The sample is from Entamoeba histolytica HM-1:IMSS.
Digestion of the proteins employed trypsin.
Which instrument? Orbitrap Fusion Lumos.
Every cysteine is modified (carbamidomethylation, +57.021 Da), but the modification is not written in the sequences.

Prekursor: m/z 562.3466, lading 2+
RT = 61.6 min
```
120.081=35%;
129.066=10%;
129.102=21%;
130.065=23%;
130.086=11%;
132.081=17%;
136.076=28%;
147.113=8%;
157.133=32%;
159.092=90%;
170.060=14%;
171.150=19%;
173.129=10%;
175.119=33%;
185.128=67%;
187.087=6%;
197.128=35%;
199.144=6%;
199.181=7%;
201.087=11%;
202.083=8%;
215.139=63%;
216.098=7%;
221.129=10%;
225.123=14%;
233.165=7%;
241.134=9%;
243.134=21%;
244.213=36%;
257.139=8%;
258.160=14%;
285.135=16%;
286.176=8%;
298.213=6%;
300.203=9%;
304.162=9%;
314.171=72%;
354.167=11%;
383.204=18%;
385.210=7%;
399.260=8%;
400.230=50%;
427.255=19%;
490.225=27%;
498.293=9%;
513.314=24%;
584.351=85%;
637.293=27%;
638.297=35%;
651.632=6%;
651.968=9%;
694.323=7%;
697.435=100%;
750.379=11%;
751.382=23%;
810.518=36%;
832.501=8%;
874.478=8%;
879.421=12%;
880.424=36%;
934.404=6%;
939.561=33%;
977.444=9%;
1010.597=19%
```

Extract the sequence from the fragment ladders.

Since the precursor at m/z 562.3466 has charge 2+, its neutral mass is 1122.679 Da.

y-ion series, C-terminus onward, starting at 19.018 (water plus a proton):
y1 175.119: +156.101 = R
y3 400.230: +225.111 = a gap that fits P + Q (order open)
y4 513.314: +113.084 = L/I
y5 584.351: +71.037 = A
y6 697.435: +113.084 = L/I
y7 810.518: +113.083 = L/I
y8 939.561: +129.043 = E
y9 1010.597: +71.036 = A
Step from the last y ion to MH+: 113.09 = L/I

The b-ion series, read from the N-terminus, with a start of 1.007 (one proton):
b2 185.128: +184.121 = a gap that fits A + L/I (order open)
b3 314.171: +129.043 = E
b4 427.255: +113.084 = L/I

So far the sequence reads LAELLAL<gap 225.111>R, with masses in place of the unread parts. L is written for L/I.

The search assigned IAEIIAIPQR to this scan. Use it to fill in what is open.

225.111: PQ, 225.111 by calculation
Its calculated mass is 1122.676 Da, and the precursor gives 1122.679.

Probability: 0.99
Ion assignments:
m/z 157.133: a2
m/z 175.119: y1
m/z 185.128: b2
m/z 201.087: int. AE
m/z 286.176: a3
m/z 298.213: int. IIA
m/z 314.171: b3
m/z 383.204: y3-NH3
m/z 399.260: a4
m/z 400.230: y3
m/z 427.255: b4
m/z 513.314: y4
m/z 584.351: y5
m/z 697.435: y6
m/z 810.518: y7
m/z 939.561: y8
m/z 1010.597: y9
Likely also present: EIELFGEER/2 at m/z 561.28, with b2 243.134, y2 304.162, y4 490.225, y5 637.293, y6 750.379, y7 879.421